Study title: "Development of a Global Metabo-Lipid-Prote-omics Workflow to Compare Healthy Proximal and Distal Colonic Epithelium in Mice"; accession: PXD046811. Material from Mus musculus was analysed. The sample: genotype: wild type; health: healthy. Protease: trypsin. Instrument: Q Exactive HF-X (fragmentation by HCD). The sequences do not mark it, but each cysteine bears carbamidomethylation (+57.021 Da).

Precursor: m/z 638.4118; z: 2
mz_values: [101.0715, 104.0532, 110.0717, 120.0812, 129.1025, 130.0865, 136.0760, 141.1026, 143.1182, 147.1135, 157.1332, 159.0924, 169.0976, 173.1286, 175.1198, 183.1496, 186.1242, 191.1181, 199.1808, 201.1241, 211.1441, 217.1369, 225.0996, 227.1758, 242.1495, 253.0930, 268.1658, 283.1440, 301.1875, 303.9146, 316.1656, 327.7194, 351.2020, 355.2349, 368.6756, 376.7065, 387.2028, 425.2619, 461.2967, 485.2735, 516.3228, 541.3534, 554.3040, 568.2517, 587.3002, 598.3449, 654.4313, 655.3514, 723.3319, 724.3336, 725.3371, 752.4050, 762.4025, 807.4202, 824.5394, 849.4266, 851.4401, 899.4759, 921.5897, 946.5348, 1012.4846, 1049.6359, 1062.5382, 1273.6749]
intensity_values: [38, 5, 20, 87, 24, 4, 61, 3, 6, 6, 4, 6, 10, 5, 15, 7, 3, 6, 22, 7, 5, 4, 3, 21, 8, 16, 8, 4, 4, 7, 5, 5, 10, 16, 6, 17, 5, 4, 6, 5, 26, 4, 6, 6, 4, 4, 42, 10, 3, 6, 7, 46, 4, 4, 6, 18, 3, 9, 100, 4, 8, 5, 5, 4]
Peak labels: 101.0715 Q immonium, 175.1198 y1, 199.1808 a2, 227.1758 b2, 268.1658 int(PAV), 327.7194 y6(2+), 355.2349 b3, 461.2967 y9(2+), 654.4313 y6, 824.5394 y8, 921.5897 y9
Best match: ILQPAVPVAVLR - fairly high, 90%
PTMs: none
Formula: C60H106N16O14
Calculated monoisotopic mass: 1274.8074 Da
Intensity explained: 34%
Cleavages seen: 5 of 11
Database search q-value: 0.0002
Source protein: F-box/LRR-repeat protein 8 (Fbxl8, Q8CIG9)
Protein positions: 270-281
Protein's organism: Mus musculus
Residues whose order the peaks leave open: A5-V6, P7-L11